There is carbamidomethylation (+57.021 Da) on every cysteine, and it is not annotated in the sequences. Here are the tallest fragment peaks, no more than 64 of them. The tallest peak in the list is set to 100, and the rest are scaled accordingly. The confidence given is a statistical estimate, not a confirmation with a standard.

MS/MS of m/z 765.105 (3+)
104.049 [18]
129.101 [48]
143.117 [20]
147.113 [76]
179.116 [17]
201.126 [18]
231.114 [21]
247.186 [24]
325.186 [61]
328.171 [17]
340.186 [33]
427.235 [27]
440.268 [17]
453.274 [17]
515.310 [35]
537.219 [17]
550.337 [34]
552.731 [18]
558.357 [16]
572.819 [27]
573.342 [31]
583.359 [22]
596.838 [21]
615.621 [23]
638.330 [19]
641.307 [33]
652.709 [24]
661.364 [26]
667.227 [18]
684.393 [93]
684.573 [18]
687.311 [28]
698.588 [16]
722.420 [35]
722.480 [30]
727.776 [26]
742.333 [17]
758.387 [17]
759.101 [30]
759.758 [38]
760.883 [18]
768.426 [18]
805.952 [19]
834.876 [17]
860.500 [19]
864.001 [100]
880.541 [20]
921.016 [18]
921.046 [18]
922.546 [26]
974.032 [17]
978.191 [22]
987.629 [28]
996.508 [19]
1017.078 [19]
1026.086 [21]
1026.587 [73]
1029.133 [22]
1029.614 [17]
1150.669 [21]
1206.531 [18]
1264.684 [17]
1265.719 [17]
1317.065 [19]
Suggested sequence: no peptide assigned

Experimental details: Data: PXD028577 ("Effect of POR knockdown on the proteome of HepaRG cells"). Species of origin: Homo sapiens. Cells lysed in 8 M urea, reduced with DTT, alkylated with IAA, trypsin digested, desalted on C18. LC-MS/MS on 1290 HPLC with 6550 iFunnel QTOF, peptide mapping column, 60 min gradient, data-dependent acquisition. Experimental condition: strain: HepaRG; material: differentiated HepaRG cells. The digest was prepared with trypsin. Instrument | 6550 iFunnel Q-TOF LC/MS.